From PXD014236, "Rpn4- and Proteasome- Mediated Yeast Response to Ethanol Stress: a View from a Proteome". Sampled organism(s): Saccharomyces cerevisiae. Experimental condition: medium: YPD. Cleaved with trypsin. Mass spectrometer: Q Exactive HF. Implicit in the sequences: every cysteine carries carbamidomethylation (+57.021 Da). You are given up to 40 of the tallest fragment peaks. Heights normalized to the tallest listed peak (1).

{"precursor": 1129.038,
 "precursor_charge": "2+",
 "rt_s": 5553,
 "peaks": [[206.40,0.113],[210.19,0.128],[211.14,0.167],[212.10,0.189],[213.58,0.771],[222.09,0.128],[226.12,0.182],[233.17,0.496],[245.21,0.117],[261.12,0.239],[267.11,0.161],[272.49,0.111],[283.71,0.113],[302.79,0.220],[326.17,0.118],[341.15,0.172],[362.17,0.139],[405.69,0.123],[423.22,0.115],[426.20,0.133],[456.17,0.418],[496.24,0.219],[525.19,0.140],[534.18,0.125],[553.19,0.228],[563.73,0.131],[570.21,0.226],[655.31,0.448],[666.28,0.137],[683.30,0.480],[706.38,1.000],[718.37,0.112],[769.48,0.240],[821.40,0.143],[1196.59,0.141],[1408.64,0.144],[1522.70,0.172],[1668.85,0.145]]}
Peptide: HEPALGQNDVFDLDPLSFDK - high
Mods: none
Matched intensity: 19%
Backbone bonds with an ion: 5 of 19
Source protein: Exocyst complex component SEC15 (SEC15, P22224)
Location: 44-63
Organism: Saccharomyces cerevisiae
What each peak is: 706.38 y6, 496.24 y4, 267.11 b2, 821.40 y7, 1196.59 y10